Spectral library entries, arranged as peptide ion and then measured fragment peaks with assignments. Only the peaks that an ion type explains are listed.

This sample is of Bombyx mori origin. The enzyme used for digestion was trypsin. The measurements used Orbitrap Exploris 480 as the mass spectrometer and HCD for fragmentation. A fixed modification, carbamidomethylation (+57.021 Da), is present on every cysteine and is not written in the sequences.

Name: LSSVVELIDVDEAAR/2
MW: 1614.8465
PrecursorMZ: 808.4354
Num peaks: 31
158.09 140 y1-NH3
159.11 155 SV-CO internal
173.13 172 a2
175.12 625 y1
183.11 157 b2-H2O
187.11 151 SV internal
199.18 142 LI-CO internal
201.13 387 b2
227.18 420 LI internal
229.12 248 VE internal
270.15 599 b3-H2O
288.16 99 b3
317.20 102 y3
342.21 181 VEL internal
359.23 151 a4
369.22 323 b4-H2O
373.21 92 SSVV internal
387.23 114 b4
415.22 166 SVVE internal
446.24 231 y4
561.27 139 y5
615.34 93 b6
660.34 439 y6
775.36 670 y7
888.45 905 y8
1001.54 642 y9
1112.57 167 y10-H2O
1130.58 999 y10
1229.65 805 y11
1328.72 84 y12
1415.74 93 y13
ID confidence: 0.99